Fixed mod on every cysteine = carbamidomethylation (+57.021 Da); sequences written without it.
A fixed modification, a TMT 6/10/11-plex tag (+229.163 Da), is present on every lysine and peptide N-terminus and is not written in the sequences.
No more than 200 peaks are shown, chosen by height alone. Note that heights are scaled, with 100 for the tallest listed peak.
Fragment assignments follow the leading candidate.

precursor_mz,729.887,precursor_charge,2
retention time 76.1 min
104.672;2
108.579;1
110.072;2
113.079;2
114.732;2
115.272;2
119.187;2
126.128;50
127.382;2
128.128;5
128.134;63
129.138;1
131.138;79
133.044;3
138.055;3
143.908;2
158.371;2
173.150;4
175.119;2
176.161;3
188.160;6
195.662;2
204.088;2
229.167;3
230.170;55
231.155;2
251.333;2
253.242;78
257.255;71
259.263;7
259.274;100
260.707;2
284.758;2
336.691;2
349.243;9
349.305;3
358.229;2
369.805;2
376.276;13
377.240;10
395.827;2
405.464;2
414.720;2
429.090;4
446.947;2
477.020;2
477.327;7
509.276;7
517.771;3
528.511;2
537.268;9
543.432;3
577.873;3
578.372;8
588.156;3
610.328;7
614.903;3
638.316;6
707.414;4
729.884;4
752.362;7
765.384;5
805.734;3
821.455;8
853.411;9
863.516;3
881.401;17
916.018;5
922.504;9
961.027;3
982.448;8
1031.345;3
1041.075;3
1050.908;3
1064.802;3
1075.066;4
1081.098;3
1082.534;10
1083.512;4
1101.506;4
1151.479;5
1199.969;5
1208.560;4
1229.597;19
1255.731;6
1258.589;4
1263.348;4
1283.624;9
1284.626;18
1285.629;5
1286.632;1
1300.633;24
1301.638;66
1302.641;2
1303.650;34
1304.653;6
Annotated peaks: y1 +K 376.28 | y2 +T 477.33 | y3 +T 578.37 | y4 +E 707.41 | y5 +N 821.46 | y6 +T 922.50 | y7 +C 1082.53 | b1 +F 377.24 | b2 +C 537.27 | b3 +T 638.32 | b4 +N 752.36 | b5 +E 881.40 | b6 +T 982.45 | a1 349.24 | a2 509.28 | a3 610.33 | a5 853.41 | precursor^2 729.88 | C(cam) immonium 133.04 | whole tag 230.17 | tag reporter 126.13 | tag reporter 128.13 | tag reporter 128.13 | tag reporter 129.14 | tag reporter 131.14
What it could be:
1) FCTNETTK (confidence 0.99)
Modifications: only the fixed ones
Elemental formula: C57[13C]8H105N13[15N]2O20S
Calculated monoisotopic mass: 1457.7590 Da
Explained intensity: 40%
Bond coverage: 7 of 7
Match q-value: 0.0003
From protein: Phospholysine phosphohistidine inorganic pyrophosphate phosphatase (MGAL_10B037942, A0A8B6H5G3)
Organism: Mytilus galloprovincialis
Observed mass: 1457.759 Da

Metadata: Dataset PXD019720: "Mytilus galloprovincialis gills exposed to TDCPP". The sample analysed here came from Mytilus galloprovincialis. Recorded for this sample: run type: fraction series; material: gills; mixed conditions: control, solvent control (acetone) and TDCPP 10 µg/L at 7 and 28 days; extract: high pH reversed-phase peptide fraction; fraction: fraction 5. Digestion enzyme: trypsin. Data acquired on LTQ Orbitrap Elite.